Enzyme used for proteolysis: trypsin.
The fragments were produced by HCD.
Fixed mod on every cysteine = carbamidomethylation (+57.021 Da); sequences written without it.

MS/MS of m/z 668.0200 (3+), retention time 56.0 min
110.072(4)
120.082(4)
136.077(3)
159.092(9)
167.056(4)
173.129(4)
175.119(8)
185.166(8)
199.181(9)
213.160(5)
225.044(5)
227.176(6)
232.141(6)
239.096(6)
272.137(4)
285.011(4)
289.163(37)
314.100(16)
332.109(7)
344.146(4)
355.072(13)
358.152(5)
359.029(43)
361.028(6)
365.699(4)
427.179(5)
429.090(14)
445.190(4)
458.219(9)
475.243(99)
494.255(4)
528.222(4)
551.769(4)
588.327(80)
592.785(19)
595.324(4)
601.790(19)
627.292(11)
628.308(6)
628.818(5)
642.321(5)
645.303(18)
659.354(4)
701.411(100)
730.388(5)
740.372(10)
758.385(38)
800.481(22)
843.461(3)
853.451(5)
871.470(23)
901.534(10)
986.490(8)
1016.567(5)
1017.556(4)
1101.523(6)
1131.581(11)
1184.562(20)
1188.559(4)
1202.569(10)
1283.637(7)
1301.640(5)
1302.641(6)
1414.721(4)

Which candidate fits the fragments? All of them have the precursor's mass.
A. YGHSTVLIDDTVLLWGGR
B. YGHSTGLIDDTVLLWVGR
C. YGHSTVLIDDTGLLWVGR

Option A.

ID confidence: 0.99
Annotated peaks:
Imm-H	110.072
Imm-Y	136.077
Imm-W	159.092
y1	175.119
int(VL-CO)	185.166
int(LI-CO)	199.181
int(VL)	213.160
int(LI)	227.176
y2	232.141
y3-NH3	272.137
y3	289.163
int(DDT-H2O)	314.100
int(DDT)	332.109
int(IDD)	344.146
b3	358.152
y4-NH3	458.219
y4	475.243
b5-H2O	528.222
y5	588.327
b11-H2O++	592.785
b11++	601.790
b6-H2O	627.292
b12-H2O++	642.321
b6	645.303
y6	701.411
a7	730.388
b7-H2O	740.372
b7	758.385
y7	800.481
b8-H2O	853.451
b8	871.470
y8	901.534
b9	986.490
b10	1101.523
y10	1131.581
b11-H2O	1184.562
b11	1202.569
b12-H2O	1283.637
b12	1301.640
b12 isotope	1302.641
b13	1414.721